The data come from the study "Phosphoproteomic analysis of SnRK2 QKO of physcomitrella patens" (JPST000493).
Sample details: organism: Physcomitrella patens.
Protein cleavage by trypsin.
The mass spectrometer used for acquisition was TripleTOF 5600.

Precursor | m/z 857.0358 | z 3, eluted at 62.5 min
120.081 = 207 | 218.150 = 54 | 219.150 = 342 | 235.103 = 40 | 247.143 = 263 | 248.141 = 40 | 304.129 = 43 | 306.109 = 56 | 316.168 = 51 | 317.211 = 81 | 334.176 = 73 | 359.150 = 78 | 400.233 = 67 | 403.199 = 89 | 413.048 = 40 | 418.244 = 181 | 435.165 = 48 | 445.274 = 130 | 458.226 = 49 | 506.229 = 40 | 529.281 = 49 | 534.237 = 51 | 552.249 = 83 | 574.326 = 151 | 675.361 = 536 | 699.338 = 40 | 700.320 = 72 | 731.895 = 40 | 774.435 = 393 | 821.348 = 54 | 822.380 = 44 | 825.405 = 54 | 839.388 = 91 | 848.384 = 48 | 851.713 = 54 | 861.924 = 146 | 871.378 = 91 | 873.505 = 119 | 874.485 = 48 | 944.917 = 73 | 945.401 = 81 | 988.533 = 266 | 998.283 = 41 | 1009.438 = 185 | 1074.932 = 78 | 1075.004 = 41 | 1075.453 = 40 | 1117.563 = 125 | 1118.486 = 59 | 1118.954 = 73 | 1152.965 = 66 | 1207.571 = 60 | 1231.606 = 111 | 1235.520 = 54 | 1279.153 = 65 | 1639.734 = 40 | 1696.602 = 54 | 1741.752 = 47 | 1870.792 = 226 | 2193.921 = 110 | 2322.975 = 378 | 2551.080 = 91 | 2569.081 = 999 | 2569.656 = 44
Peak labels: 120.081 (imm(F)) | 218.150 (y2) | 219.150 (a2) | 247.143 (b2) | 306.109 (internal SSM) | 316.168 (b3-H2O) | 334.176 (b3) | 403.199 (b4-H2O) | 445.274 (y4) | 458.226 (internal VTEQ) | 534.237 (b5-H2O) | 552.249 (b5) | 574.326 (y5) | 675.361 (y6) | 774.435 (y7) | 873.505 (y8) | 988.533 (y9) | 1009.438 (y16^2) | 1074.932 (y17^2) | 1117.563 (y10) | 1152.965 (y19-H2O^2) | 1231.606 (y11) | 1235.520 (y20^2) | 1696.602 (b13) | 1870.792 (y15) | 2322.975 (y19) | 2569.081 (parent)
Potential peptides:
1. VFSSMFGSSC(gsh)NEDVVTEQVAK, 85%
2. something unlisted, 15%
Precursor error: +1.5 ppm
Share of listed intensity explained: 69%
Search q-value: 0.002
Measured neutral mass: 2568.086 Da